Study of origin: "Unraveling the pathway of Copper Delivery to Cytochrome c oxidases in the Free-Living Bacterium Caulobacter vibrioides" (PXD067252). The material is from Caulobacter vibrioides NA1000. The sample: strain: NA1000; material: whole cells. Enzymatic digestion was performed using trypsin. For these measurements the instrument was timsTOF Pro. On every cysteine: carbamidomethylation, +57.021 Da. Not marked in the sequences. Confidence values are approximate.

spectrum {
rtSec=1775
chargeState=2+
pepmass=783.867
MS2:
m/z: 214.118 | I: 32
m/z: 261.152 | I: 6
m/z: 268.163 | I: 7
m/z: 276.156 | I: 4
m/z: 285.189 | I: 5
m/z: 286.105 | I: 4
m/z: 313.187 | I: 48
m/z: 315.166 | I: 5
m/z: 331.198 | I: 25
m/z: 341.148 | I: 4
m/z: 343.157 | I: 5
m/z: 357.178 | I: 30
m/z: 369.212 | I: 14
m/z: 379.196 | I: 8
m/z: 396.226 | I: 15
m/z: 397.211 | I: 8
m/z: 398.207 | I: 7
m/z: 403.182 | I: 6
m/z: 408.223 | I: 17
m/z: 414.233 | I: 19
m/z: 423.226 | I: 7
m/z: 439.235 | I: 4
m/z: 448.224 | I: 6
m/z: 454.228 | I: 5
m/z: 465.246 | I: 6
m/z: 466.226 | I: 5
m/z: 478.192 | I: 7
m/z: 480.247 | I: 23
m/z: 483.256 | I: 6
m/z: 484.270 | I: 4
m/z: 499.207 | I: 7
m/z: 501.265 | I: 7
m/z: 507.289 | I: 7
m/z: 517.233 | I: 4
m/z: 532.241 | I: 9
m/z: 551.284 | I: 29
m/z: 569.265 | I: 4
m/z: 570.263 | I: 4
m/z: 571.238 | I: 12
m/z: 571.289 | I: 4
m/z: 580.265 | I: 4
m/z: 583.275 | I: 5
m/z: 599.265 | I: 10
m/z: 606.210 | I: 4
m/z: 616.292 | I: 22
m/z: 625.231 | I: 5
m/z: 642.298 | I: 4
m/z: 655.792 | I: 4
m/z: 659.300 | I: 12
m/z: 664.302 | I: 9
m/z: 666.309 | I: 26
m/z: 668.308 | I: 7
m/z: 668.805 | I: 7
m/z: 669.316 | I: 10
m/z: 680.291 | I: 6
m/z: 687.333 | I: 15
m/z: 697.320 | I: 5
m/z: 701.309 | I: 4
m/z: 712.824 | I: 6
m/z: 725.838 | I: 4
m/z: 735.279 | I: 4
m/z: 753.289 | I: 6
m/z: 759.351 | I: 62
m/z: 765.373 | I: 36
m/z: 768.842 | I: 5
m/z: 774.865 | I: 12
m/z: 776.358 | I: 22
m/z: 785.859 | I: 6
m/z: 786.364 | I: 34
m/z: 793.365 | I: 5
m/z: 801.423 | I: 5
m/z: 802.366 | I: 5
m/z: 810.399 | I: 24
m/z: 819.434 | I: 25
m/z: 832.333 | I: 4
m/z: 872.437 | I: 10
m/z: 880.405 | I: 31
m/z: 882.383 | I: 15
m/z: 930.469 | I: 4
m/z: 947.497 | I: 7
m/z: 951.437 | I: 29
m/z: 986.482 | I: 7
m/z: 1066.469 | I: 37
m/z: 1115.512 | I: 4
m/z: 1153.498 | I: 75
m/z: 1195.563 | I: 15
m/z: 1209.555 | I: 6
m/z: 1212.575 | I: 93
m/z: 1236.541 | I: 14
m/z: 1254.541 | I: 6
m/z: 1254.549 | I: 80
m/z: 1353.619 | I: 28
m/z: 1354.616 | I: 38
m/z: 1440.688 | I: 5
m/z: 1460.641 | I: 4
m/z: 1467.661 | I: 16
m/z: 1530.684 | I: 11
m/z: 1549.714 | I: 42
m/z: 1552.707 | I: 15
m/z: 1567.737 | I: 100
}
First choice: VNVTSDADVDAGFEK
Estimated confidence: secure
Elemental formula: C66H103N17O27
Theoretical neutral mass: 1565.7209 Da
Intensity explained: 46%
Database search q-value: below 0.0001
Neutral mass: 1565.719 Da
Order taken from the database: E14-K15
Peaks accounted for: b2 214.12, y2 276.16, a3 285.19, b3 313.19, int(NVT) 315.17, b4-H2O 396.23, b4-NH3 397.21, int(VTSD) 403.18, b4 414.23, y3 423.23, y4 480.25, b5-H2O 483.26, b5 501.27, y5 551.28, b6-NH3 599.27, b6 616.29, y6 666.31, y13-H2O^2 668.31, y13-NH3^2 668.81, b7-H2O 669.32, b7 687.33, y7 765.37, parent-H2O^2 774.87, b8 802.37, y8 880.41, y9 951.44, y10 1066.47, y11 1153.50, y12-H2O 1236.54, y12 1254.55, y13 1353.62, y13+i 1354.62, y14 1467.66